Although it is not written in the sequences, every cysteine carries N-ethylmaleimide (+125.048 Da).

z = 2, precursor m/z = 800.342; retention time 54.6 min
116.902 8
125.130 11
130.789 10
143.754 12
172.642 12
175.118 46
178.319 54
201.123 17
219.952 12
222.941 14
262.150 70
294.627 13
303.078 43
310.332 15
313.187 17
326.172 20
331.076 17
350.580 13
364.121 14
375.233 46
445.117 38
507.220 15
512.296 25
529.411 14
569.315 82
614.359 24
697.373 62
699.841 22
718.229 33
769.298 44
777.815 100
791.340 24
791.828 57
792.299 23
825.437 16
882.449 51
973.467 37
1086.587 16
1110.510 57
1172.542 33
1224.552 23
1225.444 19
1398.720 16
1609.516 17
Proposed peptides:
1) CFNCGQQGHISR [high, 99%]
Calculated mass: 1598.6718 Da | Share of listed intensity explained: 48% | Bonds covered: 10 of 11 | Order not fixed by the main ion series: C1-F2
Peak annotations: y5+ at 569.315, y2+ at 262.150, y6+ at 697.373, y9+ at 1110.510, prec-NH3++ at 791.828, y8+ at 882.449, y3+ at 375.233, y1+ at 175.118, b4+ at 718.229, y4+ at 512.296, prec-H2O++ at 791.340, y10+ at 1224.552, b9+ at 1225.444, int IS at 201.123, y7+ at 825.437

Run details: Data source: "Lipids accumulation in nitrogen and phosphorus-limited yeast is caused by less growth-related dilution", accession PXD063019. The study's record names Yarrowia lipolytica and Rhodotorula toruloides. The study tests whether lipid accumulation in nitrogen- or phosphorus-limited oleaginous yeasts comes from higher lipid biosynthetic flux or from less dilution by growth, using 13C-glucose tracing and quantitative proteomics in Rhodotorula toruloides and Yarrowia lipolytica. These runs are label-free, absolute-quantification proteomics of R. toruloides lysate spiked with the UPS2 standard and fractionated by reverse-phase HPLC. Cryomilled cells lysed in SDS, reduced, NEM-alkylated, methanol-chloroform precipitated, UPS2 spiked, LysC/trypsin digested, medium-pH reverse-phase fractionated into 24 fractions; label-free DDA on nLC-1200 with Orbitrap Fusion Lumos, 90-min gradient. The sample was digested using trypsin. Fragmentation technique: HCD.